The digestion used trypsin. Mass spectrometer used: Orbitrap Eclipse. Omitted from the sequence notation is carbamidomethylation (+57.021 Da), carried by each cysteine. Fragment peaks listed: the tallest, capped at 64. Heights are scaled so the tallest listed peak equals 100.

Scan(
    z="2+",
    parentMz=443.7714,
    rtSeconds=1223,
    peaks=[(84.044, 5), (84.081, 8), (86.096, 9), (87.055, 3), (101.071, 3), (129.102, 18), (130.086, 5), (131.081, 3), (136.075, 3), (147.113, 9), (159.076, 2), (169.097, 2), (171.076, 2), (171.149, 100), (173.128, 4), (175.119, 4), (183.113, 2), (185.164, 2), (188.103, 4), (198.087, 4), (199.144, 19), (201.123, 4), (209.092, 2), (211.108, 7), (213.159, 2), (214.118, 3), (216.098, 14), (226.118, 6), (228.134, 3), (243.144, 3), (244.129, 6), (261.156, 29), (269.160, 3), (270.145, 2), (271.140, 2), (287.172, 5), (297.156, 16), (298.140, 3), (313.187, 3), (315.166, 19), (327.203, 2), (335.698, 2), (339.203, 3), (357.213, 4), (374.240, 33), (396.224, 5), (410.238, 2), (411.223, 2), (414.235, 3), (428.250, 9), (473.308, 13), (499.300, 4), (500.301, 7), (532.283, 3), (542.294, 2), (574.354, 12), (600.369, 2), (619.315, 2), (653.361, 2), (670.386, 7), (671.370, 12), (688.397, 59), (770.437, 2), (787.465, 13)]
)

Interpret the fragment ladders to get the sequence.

The neutral mass calculated from the precursor m/z 443.7714 and charge 2+ is 885.528 Da.

y-ion series, C-terminus onward, starting at 19.018 (water plus a proton):
y1 147.113: +128.095 = K
y2 261.156: +114.043 = N
y3 374.240: +113.084 = L/I
y4 473.308: +99.068 = V
y5 574.354: +101.046 = T
y6 688.397: +114.043 = N
y7 787.465: +99.068 = V
What remains between the final y ion and the whole peptide (MH+)? 99.07 = V

b ions, from the N-terminus, starting at a proton (1.007):
b2 199.144: +198.137 = a mass that would fit V + V
b3 313.187: +114.043 = N
b4 414.235: +101.048 = T

Match = VVNTVLNK, mass (calc.) = 885.528 Da. These steps cannot tell L from I.

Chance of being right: 0.99
Matched peaks: 84.081 = immonium K-17 | 86.096 = immonium L/I | 87.055 = immonium N | 129.102 = y(1)-18 | 130.086 = y(1)-17 | 147.113 = y(1) | 171.149 = a(2) | 173.128 = internal TV-28 | 183.113 = internal TV-18 | 185.164 = internal VL-28 | 188.103 = internal NT-28 | 198.087 = internal NT-18 | 199.144 = b(2) | 201.123 = internal TV | 213.159 = internal VL | 214.118 = internal VN | 216.098 = internal NT | 228.134 = internal LN | 243.144 = y(2)-18 | 244.129 = y(2)-17 | 261.156 = y(2) | 297.156 = internal VNT-18 | 313.187 = b(3) | 315.166 = internal VNT | 327.203 = internal VLN | 335.698 = y(6)-18^2 | 357.213 = y(3)-17 | 374.240 = y(3) | 396.224 = b(4)-18 | 414.235 = b(4) | 428.250 = internal NTVL | 473.308 = y(4) | 574.354 = y(5) | 670.386 = y(6)-18 | 671.370 = y(6)-17 | 688.397 = y(6) | 770.437 = y(7)-17 | 787.465 = y(7)